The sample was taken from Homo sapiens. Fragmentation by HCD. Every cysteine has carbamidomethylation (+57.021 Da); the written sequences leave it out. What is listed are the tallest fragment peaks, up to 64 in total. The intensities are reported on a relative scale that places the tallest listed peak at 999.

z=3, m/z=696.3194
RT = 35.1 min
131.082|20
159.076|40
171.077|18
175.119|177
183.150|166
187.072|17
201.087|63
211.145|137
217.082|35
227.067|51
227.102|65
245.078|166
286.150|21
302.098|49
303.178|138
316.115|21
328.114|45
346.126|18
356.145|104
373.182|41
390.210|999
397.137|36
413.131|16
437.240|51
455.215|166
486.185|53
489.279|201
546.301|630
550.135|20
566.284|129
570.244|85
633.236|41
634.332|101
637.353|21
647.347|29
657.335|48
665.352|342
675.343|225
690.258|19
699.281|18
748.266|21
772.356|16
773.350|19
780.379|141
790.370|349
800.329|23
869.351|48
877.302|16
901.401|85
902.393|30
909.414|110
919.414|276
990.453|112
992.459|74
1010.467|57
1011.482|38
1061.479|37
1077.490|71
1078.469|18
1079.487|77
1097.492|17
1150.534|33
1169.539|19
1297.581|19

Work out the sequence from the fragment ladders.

The precursor, m/z 696.3194 with charge state 3+, has neutral mass 2085.936 Da.

y-ion ladder, read starting at the C-terminus, from H2O plus a proton (19.018):
y1 175.119: +156.101 = R
y2 303.178: +128.059 = Q
y3 390.210: +87.032 = S
y4 489.279: +99.069 = V
y5 546.301: +57.022 = G
y6 675.343: +129.042 = E
y7 790.370: +115.027 = D
y8 919.414: +129.044 = E
y9 990.453: +71.039 = A
y10 1077.490: +87.037 = S
From the final y ion to the full peptide (MH+): 1009.45 = a stretch of undetermined residues

b ions in order from the N-terminus, measured from a proton (1.007):
b2 211.145: +210.138 = a gap (could be L/I + P, in either order)
b4 437.240: +226.095 = a gap (could be E + P, in either order)
b5 566.284: +129.044 = E
b6 665.352: +99.068 = V
b7 780.379: +115.027 = D
b8 909.414: +129.035 = E
b9 1010.467: +101.053 = T
b10 1097.492: +87.025 = S
b12 1297.581: +200.089 = a gap (could be A + E, in either order)

Partial sequence: [gap 210.138][gap 226.095]EVDETSAEDEGVSQR.

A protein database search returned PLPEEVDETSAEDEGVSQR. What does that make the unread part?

- PL: calculated 210.137, observed 210.138
- PE: calculated 226.095, observed 226.095
Calculated mass 2085.934 Da; observed 2085.936 Da.

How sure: 99%
Interpreted peaks:
int(SA-CO)	131.082
int(SA)	159.076
y1	175.119
a2	183.150
int(EG)	187.072
int(AE)	201.087
b2	211.145
int(DE-CO)	217.082
int(DE-H2O)	227.067
int(PE)	227.102
int(DE)	245.078
y2-NH3	286.150
int(DEG)	302.098
y2	303.178
int(AED)	316.115
int(DET-H2O)	328.114
int(DET)	346.126
int(PEE)	356.145
y3-NH3	373.182
y3	390.210
b4	437.240
int(PEEV)	455.215
y4	489.279
y5	546.301
b5	566.284
int(PEEVD)	570.244
a6	637.353
b6-H2O	647.347
y6-H2O	657.335
b6	665.352
y6	675.343
int(PEEVDE)	699.281
y7-H2O	772.356
y7-NH3	773.350
b7	780.379
y7	790.370
y8-H2O	901.401
y8-NH3	902.393
b8	909.414
y8	919.414
y9	990.453
b9-H2O	992.459
b9	1010.467
y10	1077.490
b10-H2O	1079.487
b10	1097.492
b11-H2O	1150.534
b12	1297.581